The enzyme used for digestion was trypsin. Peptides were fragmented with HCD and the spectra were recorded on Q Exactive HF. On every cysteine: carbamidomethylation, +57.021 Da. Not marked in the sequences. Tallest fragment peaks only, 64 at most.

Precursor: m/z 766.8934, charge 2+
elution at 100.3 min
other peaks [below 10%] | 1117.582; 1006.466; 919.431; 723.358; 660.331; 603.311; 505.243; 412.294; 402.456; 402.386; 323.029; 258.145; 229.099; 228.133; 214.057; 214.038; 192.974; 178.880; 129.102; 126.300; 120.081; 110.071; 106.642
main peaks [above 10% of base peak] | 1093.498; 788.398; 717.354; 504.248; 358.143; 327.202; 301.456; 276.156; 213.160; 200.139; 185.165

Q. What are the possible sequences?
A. LVNISSMAGGVPMEK
How sure: confident, 99%
Other candidates: none found

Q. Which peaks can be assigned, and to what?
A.
y4 504.248
b3 327.202
a2 185.165
b2 213.160
y11 1093.498
internal-NI-28 200.139
y8 788.398
y2 276.156
internal-PME 358.143
y7 717.354
internal-NI 228.133
y6 660.331
y10 1006.466
y2-18 258.145
y5 603.311
internal-PM 229.099
y1-18 129.102
y9 919.431

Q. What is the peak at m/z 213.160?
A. m/z 213.160 is due to b2, that is, the first 2 residues (LV), charge 1+.

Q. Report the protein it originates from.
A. Hydroxysteroid 17-beta dehydrogenase 2 (A0A4X1SZX1), residues 215 to 229 (other genes whose proteins hold it: 14).